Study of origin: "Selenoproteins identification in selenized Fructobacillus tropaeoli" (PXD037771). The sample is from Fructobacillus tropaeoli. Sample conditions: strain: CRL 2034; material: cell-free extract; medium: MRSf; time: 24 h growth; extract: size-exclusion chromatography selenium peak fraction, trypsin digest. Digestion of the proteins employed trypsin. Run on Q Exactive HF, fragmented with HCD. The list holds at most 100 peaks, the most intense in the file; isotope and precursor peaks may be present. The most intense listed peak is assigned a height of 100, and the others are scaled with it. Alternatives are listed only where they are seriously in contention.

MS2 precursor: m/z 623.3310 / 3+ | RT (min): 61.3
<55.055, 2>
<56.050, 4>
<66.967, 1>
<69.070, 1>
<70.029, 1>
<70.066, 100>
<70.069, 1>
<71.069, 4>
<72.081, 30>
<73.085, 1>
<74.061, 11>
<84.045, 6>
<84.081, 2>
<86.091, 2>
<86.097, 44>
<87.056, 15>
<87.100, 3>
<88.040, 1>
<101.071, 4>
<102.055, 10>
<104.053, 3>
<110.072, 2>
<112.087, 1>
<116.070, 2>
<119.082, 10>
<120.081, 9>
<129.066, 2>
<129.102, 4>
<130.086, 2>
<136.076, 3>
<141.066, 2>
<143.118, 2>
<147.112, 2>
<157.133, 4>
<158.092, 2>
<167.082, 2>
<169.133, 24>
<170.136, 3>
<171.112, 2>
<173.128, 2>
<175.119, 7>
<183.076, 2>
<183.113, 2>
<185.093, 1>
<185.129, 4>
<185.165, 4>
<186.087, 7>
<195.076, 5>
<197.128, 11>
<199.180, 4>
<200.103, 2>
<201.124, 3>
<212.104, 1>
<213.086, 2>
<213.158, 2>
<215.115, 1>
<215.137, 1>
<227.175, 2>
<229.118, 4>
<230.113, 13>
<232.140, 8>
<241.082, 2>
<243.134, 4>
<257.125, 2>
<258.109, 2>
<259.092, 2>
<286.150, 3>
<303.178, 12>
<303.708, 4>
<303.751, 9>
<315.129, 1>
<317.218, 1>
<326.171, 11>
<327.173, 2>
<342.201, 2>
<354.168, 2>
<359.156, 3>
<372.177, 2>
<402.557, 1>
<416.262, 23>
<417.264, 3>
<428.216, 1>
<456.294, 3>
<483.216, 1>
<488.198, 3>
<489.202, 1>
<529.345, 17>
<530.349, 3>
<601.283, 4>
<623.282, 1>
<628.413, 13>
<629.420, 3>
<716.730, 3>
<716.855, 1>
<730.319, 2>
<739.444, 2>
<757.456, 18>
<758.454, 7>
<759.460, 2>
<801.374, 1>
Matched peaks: [(70.066, "imm P"), (71.069, "imm P 13C"), (72.081, "imm V"), (73.085, "imm V 13C"), (74.061, "a_1"), (84.045, "imm E-H2O"), (86.097, "imm L/I"), (87.056, "imm N"), (87.100, "imm L/I 13C"), (101.071, "imm Q"), (102.055, "imm E"), (112.087, "imm R-NH3"), (129.066, "internal AG"), (157.133, "internal IA-CO"), (158.092, "y_1-NH3"), (169.133, "internal PV-CO"), (170.136, "internal PV-CO 13C"), (175.119, "y_1"), (185.129, "internal IA"), (185.165, "internal VI-CO"), (186.087, "internal AN"), (197.128, "internal PV"), (199.180, "internal II-CO"), (201.124, "internal VE-CO"), (212.104, "b_2-H2O"), (213.086, "b_2-NH3"), (213.158, "internal VI"), (215.115, "y_2-NH3"), (215.137, "internal EL-CO"), (227.175, "internal II"), (229.118, "internal VE"), (230.113, "b_2"), (232.140, "y_2"), (241.082, "internal EE-H2O"), (243.134, "internal EL"), (258.109, "internal QE"), (259.092, "internal EE"), (286.150, "y_3-NH3"), (303.178, "y_3"), (315.129, "internal EAN"), (326.171, "internal PVE"), (327.173, "internal PVE 13C"), (342.201, "internal EVI"), (354.168, "internal EEL-H2O"), (359.156, "b_3"), (372.177, "internal EEL"), (416.262, "y_4"), (417.264, "y_4 13C"), (428.216, "internal LEAN"), (488.198, "b_4"), (489.202, "b_4 13C"), (529.345, "y_5"), (530.349, "y_5 13C"), (601.283, "b_5"), (628.413, "y_6"), (629.420, "y_6 13C"), (730.319, "b_6"), (739.444, "y_7-H2O"), (757.456, "y_7"), (758.454, "y_7 13C"), (759.460, "y_7 13C2")]
Peptide: TQEELEANPVEVIIAGR (prob. 99%)
Theoretical neutral mass: 1866.9687 Da | Mass error: +1.3 ppm | Explained intensity: 83% | Bond coverage: 12 of 16 | Protein match: Lysine--tRNA ligase (lysS, A0ABN9YSJ0) | Residues: 51-67 | Protein's organism: Fructobacillus tropaeoli | Precursor neutral mass: 1866.971 Da